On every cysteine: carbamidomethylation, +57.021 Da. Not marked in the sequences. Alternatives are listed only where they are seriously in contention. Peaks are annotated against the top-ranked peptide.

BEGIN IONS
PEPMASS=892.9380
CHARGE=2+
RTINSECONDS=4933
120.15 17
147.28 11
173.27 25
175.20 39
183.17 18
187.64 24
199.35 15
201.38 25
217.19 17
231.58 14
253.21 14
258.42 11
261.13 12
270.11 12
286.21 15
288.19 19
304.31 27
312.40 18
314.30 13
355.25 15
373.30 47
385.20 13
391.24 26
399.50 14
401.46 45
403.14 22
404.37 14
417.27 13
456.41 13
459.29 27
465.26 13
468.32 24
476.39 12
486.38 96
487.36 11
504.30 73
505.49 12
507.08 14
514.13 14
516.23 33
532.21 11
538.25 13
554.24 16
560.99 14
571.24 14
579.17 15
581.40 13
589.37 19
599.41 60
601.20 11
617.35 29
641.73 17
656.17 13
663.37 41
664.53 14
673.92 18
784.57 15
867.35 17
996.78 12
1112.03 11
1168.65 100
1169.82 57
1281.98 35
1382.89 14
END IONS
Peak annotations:
y1+: 175.20
y3+: 401.46
y4+: 516.23
y5+: 663.37
y10+: 1168.65
b4+: 403.14
b5+: 504.30
b6+: 617.35
b2-H2O+: 183.17
b3-H2O+: 270.11
b4-H2O+: 385.20
b5-H2O+: 486.38
b6-H2O+: 599.41
a2+: 173.27
a6+: 589.37
b3+ or y2+: 288.19
F immonium: 120.15
b5-H2O+ isotope: 487.36
b5+ isotope: 505.49
y5+ isotope: 664.53
y10+ isotope: 1169.82
Peptide call: ISSDTIGDEGFFDLLR
Probability: 99%
Explained intensity: 51%
Backbone bonds with an ion: 7 of 15
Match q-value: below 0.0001
Source protein: G-protein-signaling modulator 2 (Gpsm2, Q8VDU0)
Location: 483-498
Protein's organism: Mus musculus
Measured neutral mass: 1783.861 Da
Stretches of unproven order: I1-D4, G7-F11

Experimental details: Species listed for the study: Homo sapiens and Mus musculus. Sample details: genotype: Abca4-/-Rdh8-/- double knockout; material: retina. Proteolytic enzyme: trypsin. Measured on Orbitrap Fusion Lumos (HCD). The fragment scans are low resolution (about ±0.5 m/z).